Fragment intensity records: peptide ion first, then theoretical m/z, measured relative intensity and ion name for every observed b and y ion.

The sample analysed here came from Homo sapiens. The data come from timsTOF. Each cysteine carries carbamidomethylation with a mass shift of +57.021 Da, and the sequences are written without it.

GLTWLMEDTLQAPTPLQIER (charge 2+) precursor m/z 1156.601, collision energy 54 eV
272.16 100 b3
304.16 78 y2
417.25 15 y3
458.24 36 b4
545.30 28 y4
571.32 30 b5
702.36 36 b6
755.44 75 y6
831.41 80 b7
856.49 6 y7
953.54 48 y8
1024.58 44 y9
1047.48 14 b9
1152.64 35 y10
1160.57 18 b10
1359.66 22 b12
1366.77 56 y12
1481.80 31 y13
1557.76 25 b14
1610.84 20 y14

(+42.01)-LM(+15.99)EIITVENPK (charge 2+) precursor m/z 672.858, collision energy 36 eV
586.32 43 y5
658.35 100 b5
800.45 61 y7
913.54 41 y8
1042.58 29 y9

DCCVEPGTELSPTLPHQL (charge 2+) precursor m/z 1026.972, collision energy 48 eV
436.10 40 b3
494.27 56 y4
535.16 45 b4
607.36 44 y5
664.21 81 b5
805.46 100 y7
892.49 47 y8
919.33 7 b8
1005.57 38 y9
1134.62 44 y10
1161.46 27 b10
1235.66 37 y11
1389.74 50 y13
1518.78 18 y14

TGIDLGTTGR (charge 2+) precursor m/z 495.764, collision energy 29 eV
387.19 32 b4
434.24 33 y4
491.26 100 y5
557.29 16 b6
604.34 41 y6
719.37 100 y7
832.45 15 y8
889.47 42 y9

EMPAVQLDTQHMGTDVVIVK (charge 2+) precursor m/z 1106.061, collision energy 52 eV
246.18 100 y2
359.27 54 y3
528.25 26 b5
656.31 83 b6
830.50 77 y8
961.54 14 y9
1555.81 68 y14

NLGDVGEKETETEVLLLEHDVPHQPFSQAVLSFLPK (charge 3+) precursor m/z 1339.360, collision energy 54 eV
357.25 92 y3
400.18 100 b4
499.25 59 b5
685.32 73 b7
1161.08 49 b21(2+)

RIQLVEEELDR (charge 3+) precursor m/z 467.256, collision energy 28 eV
290.15 31 y2
398.25 50 b3
403.23 30 y3
445.22 39 y7(2+)
511.34 75 b4
532.27 27 y4
610.40 47 b5
661.32 36 y5
739.45 29 b6
790.36 100 y6
868.49 9 b7
889.43 7 y7
1002.51 21 y8

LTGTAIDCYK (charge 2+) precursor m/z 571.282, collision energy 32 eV
215.14 31 b2
272.16 32 b3
310.18 25 y2
373.21 20 b4
444.25 24 b5
470.21 81 y3
557.33 4 b6
585.23 89 y4
698.32 85 y5
769.35 86 y6
870.40 46 y7
927.42 100 y8
1028.47 64 y9

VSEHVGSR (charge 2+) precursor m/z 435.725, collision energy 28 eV
319.17 62 y3
418.24 30 y4
453.21 37 b4
552.28 10 b5
555.30 81 y5
684.34 100 y6
696.33 13 b7
771.37 96 y7

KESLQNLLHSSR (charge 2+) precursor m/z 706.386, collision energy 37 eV
349.18 84 y3
486.24 9 y4
586.32 52 b5
599.33 61 y5
712.41 37 y6
813.45 60 b7
954.51 8 y8
1283.67 100 y11

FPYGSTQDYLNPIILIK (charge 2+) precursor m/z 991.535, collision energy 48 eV
373.28 43 y3
408.19 100 b3
552.25 54 b5
653.29 56 b6
810.54 22 y7
1059.44 65 b9

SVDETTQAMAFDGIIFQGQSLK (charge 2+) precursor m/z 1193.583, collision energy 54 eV
302.13 23 b3
347.23 26 y3
431.18 13 b4
475.29 29 y4
532.22 40 b5
532.31 100 y5
633.27 19 b6
660.37 69 y6
761.33 49 b7
807.44 72 y7
832.37 55 b8
920.52 54 y8
963.41 36 b9
1033.60 10 y9
1034.45 41 b10
1090.63 26 y10
1181.51 25 b11
1205.65 35 y11
1296.54 4 b12
1352.72 35 y12
1353.56 10 b13
1423.76 24 y13
1466.65 4 b14
1554.80 10 y14
1579.73 7 b15
1625.84 11 y15

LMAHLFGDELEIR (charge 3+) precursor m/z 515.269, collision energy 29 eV
288.20 65 y2
417.25 83 y3
453.23 87 b4
530.33 34 y4
566.31 11 b5
614.82 100 y10(2+)
650.34 41 y11(2+)
659.37 50 y5
715.86 91 y12(2+)
774.40 56 y6
831.42 28 y7
885.43 53 b8
978.49 67 y8
1091.57 54 y9

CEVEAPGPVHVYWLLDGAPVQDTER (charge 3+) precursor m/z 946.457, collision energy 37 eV
290.08 31 b2
389.15 62 b3
422.71 50 y7(2+)
458.23 75 y8(2+)
518.19 44 b4
538.75 13 b10(2+)
588.28 49 b11(2+)
589.23 13 b5
648.29 79 y5
762.85 100 b13(2+)
819.39 48 b14(2+)
844.42 24 y7
875.93 70 b15(2+)
915.45 30 y8
933.45 64 b16(2+)
949.97 59 y16(2+)
961.96 70 b17(2+)
972.47 28 y9
997.48 84 b18(2+)
1076.48 38 b10
1087.50 36 y10
1125.07 38 y20(2+)
1225.11 44 y22(2+)
1274.65 56 y23(2+)
1313.67 27 y12